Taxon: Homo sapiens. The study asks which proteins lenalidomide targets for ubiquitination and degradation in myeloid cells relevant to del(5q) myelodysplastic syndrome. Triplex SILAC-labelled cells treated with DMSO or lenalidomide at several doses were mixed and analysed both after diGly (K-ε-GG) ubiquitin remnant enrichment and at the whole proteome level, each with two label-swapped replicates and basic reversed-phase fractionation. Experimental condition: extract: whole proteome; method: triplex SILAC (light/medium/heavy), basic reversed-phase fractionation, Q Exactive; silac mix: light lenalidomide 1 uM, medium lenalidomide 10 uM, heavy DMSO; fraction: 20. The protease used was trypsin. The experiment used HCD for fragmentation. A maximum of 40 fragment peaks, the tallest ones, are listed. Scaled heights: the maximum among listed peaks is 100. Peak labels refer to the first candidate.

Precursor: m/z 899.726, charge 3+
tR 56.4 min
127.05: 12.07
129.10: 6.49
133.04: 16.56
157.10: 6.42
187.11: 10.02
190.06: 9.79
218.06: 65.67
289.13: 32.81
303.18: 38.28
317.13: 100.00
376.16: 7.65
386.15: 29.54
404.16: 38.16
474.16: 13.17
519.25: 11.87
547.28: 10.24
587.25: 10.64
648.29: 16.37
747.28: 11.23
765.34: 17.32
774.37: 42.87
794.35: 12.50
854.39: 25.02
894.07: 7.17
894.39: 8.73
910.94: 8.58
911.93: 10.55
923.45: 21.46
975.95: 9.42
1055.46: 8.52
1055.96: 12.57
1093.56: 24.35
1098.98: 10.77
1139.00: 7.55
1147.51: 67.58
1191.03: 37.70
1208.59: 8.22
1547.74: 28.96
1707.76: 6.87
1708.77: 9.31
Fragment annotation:
ion	m/z
int. GV-CO	129.10
a1	133.04
int. GV	157.10
int. VS	187.11
a2	190.06
b2	218.06
a3	289.13
y3	303.18
b3	317.13
a4	376.16
b4-H2O	386.15
b4	404.16
int. PSC[Carbamidomethyl]E	474.16
y5	519.25
y10 2+	547.28
int. PSC[Carbamidomethyl]EL	587.25
y6	648.29
int. PSC[Carbamidomethyl]ELC[Carbamidomethyl]	747.28
y14 2+	774.37
y21 3+	794.35
y15 2+	854.39
y16 2+	910.94
y8	923.45
y18 2+	1055.46
y18 2+ isotope	1055.96
y10	1093.56
y19 2+	1098.98
y20-NH3 2+	1139.00
y20 2+	1147.51
y21 2+	1191.03
y11	1208.59
y14	1547.74
y15	1707.76
y15 isotope	1708.77
Putative IDs:
1) C[Carbamidomethyl]GVSPSC[Carbamidomethyl]ELC[Carbamidomethyl]PNQDGIFKETDAGR (almost certain)
PTMs: carbamidomethylation on C1, carbamidomethylation on C7 and carbamidomethylation on C10
Formula: C109H173N33O41S3
Intensity explained: 92%
From protein: PHD finger protein 14 (PHF14, O94880)
Protein positions: 379-402
Measured neutral mass: 2696.156 Da